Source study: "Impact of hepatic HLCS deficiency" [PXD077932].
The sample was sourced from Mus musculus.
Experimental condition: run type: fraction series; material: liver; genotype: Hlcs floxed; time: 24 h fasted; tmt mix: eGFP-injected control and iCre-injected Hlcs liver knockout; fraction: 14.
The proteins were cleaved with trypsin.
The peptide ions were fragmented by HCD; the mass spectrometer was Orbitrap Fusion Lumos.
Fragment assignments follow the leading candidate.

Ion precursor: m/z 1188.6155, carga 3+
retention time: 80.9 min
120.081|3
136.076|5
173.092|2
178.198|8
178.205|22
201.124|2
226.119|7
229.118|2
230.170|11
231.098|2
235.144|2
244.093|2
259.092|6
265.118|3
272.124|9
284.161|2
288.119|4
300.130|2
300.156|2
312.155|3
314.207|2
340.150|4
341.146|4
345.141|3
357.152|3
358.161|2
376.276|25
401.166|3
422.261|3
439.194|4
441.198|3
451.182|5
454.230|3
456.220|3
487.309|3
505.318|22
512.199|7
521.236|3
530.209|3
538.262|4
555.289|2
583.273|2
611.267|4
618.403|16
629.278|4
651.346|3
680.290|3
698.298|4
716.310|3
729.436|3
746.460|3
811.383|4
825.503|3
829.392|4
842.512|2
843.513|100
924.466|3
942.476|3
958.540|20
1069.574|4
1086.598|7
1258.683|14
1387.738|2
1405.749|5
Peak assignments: 120.081 (immonium F) | 136.076 (immonium Y) | 173.092 (TA internal) | 201.124 (SI internal) | 226.119 (PQ internal) | 229.118 (EV internal) | 230.170 (intact tag) | 231.098 (a2) | 244.093 (QD internal) | 259.092 (b2) | 265.118 (YT internal) | 272.124 (VGD internal) | 288.119 (TAD internal) | 300.130 (NNA internal) | 300.156 (ADL internal) | 314.207 (SIL internal) | 340.150 (b3-H2O) | 341.146 (QDP internal) | 345.141 (TQD internal) | 357.152 (NNAG internal) | 358.161 (b3) | 376.276 (y1) | 401.166 (EVGD internal) | 422.261 (y5^2+) | 451.182 (YTAD internal) | 454.230 (DPQI internal) | 487.309 (y2-H2O) | 505.318 (y2) | 512.199 (b5-H2O) | 530.209 (b5) | 611.267 (b6-H2O) | 618.403 (y3) | 629.278 (b6) | 698.298 (b7-H2O) | 716.310 (b7) | 729.436 (y4-NH3) | 746.460 (y4) | 811.383 (b8-H2O) | 825.503 (y5-H2O) | 829.392 (b8) | 843.513 (y5) | 924.466 (b9-H2O) | 942.476 (b9) | 958.540 (y6) | 1069.574 (y7-NH3) | 1086.598 (y7) | 1258.683 (y9) | 1387.738 (y10-H2O) | 1405.749 (y10)
Top candidate: EEVGDVSILVNNAGVVYTADLFATQDPQIEK[+229.1629]
Confidence: 99%
Calculated mass: 3562.8246 Da | Precursor error: +0.0 ppm | Intensity explained: 84% | Cleavages seen: 16 of 30 | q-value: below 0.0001 | Protein: Estradiol 17-beta-dehydrogenase 11 (Hsd17b11, Q9EQ06)